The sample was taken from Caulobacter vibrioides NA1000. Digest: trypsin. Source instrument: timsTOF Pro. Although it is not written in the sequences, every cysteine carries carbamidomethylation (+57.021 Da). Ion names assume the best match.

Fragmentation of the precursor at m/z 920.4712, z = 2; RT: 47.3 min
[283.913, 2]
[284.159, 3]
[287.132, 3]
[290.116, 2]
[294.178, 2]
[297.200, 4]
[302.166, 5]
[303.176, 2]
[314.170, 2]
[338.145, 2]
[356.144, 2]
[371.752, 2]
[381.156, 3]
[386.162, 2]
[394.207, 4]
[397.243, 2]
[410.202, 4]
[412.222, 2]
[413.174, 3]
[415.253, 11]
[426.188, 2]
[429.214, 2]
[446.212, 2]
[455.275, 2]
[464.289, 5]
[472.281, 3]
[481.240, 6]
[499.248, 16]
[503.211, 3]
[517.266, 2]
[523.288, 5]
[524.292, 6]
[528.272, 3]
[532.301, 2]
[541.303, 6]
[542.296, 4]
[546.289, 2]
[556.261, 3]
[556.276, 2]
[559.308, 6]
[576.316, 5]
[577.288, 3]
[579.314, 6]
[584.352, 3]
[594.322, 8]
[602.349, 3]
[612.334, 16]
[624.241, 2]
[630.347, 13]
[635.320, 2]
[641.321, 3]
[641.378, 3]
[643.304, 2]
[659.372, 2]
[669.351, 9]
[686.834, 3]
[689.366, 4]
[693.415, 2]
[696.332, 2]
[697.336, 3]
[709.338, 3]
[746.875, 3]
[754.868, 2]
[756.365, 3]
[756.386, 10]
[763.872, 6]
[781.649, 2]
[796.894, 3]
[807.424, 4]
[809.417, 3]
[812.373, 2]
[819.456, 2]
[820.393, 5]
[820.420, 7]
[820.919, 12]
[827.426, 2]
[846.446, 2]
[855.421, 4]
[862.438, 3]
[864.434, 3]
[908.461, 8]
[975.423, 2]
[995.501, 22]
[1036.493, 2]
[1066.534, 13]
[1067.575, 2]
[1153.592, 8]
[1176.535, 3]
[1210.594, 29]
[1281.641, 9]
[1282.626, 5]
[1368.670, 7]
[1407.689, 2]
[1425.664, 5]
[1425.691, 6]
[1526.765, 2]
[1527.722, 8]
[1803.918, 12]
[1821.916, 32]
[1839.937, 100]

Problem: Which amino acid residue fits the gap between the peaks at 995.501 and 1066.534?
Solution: The distance between the peaks is 71.033, which fits the residue mass of alanine (A), 71.037.

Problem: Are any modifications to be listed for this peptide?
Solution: Modifications to report: none.

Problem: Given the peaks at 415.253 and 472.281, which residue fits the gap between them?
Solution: The step is 57.028; glycine (G) has residue mass 57.021 and matches it.

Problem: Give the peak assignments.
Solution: 294.178 y2; 397.243 b4-18; 415.253 b4; 464.289 y4; 472.281 b5; 541.303 b6-18; 559.308 b6; 577.288 y11^2; 579.314 y5; 602.349 a7; 612.334 b7-18; 630.347 b7; 641.321 y13^2; 669.351 b8-18; 754.868 y16-18^2; 756.386 b9-18; 763.872 y16^2; 807.424 y7; 820.420 y17^2; 820.919 y17^2+i; 827.426 b10-18; 855.421 y18-17^2; 908.461 y8; 995.501 y9; 1066.534 y10; 1153.592 y11; 1210.594 y12; 1281.641 y13; 1368.670 y14; 1407.689 y15-18; 1425.691 y15; 1839.937 prec

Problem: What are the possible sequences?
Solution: ISLTGSAGSASTDLDGLFK
Certainty: 95%
Other candidates: none close

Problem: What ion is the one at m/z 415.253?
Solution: m/z 415.253, ion b4, the first 4 residues (ISLT), charge 1+.

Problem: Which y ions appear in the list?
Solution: y2, y4, y5, y7, y8, y9, y10, y11, y12, y13, y14, y15, y16 and y17.

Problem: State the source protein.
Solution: Outer membrane efflux protein (CCNA_00849, A0A0H3C7Y7), residues 314 to 332.

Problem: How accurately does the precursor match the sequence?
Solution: Computed m/z 920.4704, giving +0.9 ppm error.